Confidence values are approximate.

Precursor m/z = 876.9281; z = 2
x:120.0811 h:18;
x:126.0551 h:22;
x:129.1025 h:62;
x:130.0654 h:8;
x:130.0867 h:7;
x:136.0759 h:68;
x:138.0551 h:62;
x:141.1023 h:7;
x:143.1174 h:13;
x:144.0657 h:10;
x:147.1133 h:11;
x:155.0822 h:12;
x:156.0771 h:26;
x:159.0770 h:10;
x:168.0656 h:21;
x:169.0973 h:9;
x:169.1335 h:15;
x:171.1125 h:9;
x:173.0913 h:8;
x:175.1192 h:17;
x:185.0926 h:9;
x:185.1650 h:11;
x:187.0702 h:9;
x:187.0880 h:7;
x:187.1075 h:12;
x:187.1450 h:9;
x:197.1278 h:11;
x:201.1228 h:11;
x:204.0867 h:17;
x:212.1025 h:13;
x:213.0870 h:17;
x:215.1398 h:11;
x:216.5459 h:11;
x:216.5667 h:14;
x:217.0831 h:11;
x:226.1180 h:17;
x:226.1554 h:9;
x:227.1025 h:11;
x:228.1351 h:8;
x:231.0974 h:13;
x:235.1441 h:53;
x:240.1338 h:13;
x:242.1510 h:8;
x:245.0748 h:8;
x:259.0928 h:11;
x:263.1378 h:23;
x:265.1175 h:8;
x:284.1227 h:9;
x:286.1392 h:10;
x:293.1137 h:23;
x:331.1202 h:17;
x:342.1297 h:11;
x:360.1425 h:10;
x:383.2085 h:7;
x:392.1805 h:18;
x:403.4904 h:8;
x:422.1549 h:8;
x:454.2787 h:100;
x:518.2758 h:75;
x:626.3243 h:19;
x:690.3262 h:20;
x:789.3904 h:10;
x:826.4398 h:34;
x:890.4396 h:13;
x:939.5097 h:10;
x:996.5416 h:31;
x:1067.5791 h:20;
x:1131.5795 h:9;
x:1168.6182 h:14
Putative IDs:
  VYEETAGLTVGDPVM[+15.9949]R | 99%
Modified residues: oxidation on M15; Molecular formula: C75H121N19O27S; Matched intensity: 44%; Bonds covered: 8 of 15; Neutral mass: 1751.842 Da; Termini: one end was not made by the enzyme; Residues the ladder does not order: V1-Y2, E4-T5, A6-L8, G11-D12, P13-M15
What each peak is: immonium Y at 136.0759 | y1 at 175.1192 | a2 at 235.1441 | internal AGL at 242.1510 | b2 at 263.1378 | internal EET-H2O at 342.1297 | internal EET at 360.1425 | b3 at 392.1805 | internal YEE at 422.1549 | y4-CH4SO at 454.2787 | y4 at 518.2758 | y6-CH4SO at 626.3243 | y6 at 690.3262 | y7 at 789.3904 | y8-CH4SO at 826.4398 | y8 at 890.4396 | y10-CH4SO at 996.5416 | y11-CH4SO at 1067.5791 | y11 at 1131.5795

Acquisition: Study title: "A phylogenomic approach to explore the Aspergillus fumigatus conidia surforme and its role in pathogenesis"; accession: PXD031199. Sample conditions: material: conidial surface peptides (trypsin shaving); medium: potato dextrose agar. Digestion enzyme: trypsin. Data acquired on Q Exactive HF.